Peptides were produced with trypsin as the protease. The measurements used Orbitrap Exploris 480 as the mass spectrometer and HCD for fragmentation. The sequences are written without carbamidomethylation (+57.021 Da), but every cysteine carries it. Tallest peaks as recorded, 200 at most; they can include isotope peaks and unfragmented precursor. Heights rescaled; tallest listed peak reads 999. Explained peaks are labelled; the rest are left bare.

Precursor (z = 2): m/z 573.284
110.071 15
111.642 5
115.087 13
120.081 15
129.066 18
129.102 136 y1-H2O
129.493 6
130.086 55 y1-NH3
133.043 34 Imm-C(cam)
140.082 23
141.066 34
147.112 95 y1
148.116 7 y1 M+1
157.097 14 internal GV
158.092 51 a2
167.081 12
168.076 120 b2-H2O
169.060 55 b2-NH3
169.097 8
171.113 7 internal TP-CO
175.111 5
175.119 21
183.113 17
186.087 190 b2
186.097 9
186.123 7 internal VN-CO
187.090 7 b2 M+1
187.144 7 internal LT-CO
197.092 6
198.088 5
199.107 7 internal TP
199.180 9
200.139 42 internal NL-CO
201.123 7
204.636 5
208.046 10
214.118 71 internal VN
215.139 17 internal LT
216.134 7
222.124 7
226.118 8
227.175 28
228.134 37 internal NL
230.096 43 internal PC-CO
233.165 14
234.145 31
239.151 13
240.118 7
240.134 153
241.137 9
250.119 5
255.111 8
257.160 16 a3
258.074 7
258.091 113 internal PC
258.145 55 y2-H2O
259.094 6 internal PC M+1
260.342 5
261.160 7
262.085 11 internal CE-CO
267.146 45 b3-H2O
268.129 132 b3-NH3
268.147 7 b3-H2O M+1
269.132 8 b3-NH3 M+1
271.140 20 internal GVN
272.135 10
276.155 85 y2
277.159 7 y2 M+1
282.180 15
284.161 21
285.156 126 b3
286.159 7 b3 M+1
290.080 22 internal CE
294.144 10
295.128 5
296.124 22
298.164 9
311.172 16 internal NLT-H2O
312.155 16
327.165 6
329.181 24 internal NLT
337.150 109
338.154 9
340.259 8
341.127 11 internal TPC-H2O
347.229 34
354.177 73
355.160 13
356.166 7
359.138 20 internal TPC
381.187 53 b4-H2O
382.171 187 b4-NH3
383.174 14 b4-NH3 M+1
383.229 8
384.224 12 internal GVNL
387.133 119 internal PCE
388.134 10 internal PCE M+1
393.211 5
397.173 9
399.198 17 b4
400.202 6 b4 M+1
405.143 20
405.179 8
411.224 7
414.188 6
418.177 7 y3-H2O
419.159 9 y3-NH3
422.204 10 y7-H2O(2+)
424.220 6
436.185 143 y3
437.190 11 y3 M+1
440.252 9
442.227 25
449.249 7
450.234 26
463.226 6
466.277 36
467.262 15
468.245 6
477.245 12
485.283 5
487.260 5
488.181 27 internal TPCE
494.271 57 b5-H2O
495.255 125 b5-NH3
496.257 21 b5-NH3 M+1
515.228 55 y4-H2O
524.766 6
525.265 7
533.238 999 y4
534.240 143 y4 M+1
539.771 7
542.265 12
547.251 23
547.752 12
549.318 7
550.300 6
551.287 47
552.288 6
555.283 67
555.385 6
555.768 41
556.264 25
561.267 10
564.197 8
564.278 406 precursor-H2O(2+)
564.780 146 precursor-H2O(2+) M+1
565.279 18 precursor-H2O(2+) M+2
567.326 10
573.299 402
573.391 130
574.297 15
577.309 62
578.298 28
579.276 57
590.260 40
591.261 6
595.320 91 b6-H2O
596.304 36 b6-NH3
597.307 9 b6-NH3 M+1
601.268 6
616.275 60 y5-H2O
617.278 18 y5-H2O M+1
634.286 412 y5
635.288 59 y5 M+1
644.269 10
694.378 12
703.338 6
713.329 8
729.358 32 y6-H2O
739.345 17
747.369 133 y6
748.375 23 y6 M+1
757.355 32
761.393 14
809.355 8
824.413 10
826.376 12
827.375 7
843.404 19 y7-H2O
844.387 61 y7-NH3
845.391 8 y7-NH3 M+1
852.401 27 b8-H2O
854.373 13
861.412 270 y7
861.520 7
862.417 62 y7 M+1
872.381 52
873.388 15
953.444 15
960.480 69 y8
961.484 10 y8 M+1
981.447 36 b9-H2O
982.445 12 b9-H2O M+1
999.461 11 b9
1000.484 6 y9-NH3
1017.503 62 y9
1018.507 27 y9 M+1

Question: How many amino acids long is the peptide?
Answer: Number of residues: 10.

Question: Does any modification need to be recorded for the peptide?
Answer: No, nothing to report.

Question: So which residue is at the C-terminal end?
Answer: Lysine (K).

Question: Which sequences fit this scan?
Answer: QGVNLTPCEK
Match confidence: confident, 99%